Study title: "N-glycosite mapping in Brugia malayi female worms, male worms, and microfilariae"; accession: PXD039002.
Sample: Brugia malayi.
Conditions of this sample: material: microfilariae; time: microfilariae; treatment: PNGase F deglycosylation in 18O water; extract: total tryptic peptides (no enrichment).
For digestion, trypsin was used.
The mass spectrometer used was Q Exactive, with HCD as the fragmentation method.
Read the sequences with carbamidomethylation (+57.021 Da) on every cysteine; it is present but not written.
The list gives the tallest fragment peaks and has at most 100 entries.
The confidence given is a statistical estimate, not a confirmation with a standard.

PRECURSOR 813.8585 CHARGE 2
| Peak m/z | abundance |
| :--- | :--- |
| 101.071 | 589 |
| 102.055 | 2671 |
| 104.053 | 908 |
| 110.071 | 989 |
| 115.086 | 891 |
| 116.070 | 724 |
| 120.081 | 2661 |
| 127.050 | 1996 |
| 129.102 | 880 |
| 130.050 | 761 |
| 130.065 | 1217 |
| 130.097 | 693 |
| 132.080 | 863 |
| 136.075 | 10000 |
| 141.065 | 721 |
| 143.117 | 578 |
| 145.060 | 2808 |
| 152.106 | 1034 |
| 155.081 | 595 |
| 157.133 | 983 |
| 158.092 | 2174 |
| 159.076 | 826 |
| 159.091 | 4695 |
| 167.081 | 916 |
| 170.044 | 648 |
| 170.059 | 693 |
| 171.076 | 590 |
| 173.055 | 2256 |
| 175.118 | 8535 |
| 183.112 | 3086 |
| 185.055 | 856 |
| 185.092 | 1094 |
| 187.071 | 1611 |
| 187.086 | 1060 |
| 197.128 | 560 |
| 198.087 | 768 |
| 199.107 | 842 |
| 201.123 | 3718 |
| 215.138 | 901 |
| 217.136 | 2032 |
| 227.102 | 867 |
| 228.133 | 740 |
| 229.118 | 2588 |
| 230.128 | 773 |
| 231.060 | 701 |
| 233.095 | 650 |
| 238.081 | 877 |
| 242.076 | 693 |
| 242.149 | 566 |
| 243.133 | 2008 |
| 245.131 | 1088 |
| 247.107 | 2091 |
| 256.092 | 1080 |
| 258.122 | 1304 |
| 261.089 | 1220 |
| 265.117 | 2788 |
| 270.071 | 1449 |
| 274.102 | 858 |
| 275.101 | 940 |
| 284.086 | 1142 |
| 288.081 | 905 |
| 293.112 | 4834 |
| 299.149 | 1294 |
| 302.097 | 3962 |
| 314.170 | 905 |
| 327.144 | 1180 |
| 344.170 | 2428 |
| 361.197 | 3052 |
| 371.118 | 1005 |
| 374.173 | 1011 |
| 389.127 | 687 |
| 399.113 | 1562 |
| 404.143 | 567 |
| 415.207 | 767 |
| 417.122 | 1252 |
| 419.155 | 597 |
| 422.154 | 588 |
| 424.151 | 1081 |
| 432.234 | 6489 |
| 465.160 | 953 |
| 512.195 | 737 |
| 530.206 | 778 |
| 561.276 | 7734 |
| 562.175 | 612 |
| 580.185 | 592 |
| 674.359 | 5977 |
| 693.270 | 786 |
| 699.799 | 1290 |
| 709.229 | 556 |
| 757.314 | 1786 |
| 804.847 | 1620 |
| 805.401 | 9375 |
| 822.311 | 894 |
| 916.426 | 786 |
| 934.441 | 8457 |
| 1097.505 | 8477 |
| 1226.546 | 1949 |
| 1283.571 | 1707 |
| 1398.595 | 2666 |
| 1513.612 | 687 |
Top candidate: LDN(+0.98)GEYEMIEAWR [99%]
Formula: C71H103N17O25S
Monoisotopic mass: 1625.7032 Da
Organism: Brugia malayi
Neutral mass: 1625.702 Da
Order not fixed by the main ion series: none
Peak identities: immonium E = 102.06; immonium M = 104.05; immonium Y = 136.08; int N(+0.98)G-CO = 145.06; y1-NH3 = 158.09; int GE-CO = 159.08; immonium W = 159.09; int N(+0.98)G = 173.06; y1 = 175.12; int GE = 187.07; a2 = 201.12; int IE-CO = 215.14; int MI-CO = 217.14; b2 = 229.12; int AW-CO = 230.13; int DN(+0.98) = 231.06; int EM-CO = 233.10; int IE = 243.13; int MI = 245.13; int AW = 258.12; int EM = 261.09; int EY-CO = 265.12; int EY-H2O = 275.10; int N(+0.98)GE-H2O = 284.09; int DN(+0.98)G = 288.08; int EY = 293.11; int N(+0.98)GE = 302.10; int IEA = 314.17; y2-NH3 = 344.17; y2 = 361.20; int EMI = 374.17; int EYE-H2O = 404.14; y3-NH3 = 415.21; int DN(+0.98)GE = 417.12; int EYE = 422.15; int YEM = 424.15; y3 = 432.23; int N(+0.98)GEY = 465.16; b5-H2O = 512.20; b5 = 530.21; y4 = 561.28; y5 = 674.36; b6 = 693.27; y11 2+ = 699.80; y12 2+ = 757.31; precursor-H2O 2+ = 804.85; y6 = 805.40; b7 = 822.31; y7-H2O = 916.43; y7 = 934.44; y8 = 1097.51; y9 = 1226.55; y10 = 1283.57; y11 = 1398.60; y12 = 1513.61